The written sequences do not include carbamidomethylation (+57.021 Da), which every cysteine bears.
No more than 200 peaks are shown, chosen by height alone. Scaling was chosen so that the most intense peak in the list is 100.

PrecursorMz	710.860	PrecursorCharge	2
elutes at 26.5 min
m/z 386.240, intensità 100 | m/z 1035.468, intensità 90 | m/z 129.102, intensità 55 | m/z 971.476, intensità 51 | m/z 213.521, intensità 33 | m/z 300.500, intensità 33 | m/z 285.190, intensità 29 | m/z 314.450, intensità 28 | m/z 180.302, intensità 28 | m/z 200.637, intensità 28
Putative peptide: VGKTPSETADLM(ox)R, tentative, 60% or anything else, tentative, 40%
Precursor neutral mass: 1419.705 Da
Labelled peaks: y9 (1035.47) | b3 (285.19) | b4 (386.24) | y9-64 (971.48) | a2 (129.10)

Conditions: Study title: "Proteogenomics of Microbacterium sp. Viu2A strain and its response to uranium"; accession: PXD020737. The sample derives from Microbacterium sp. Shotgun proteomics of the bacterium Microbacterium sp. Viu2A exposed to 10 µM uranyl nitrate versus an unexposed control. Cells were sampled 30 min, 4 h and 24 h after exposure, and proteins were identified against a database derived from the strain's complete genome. Sample conditions: strain: Viu2A. Digested with trypsin. Source instrument: Q Exactive HF.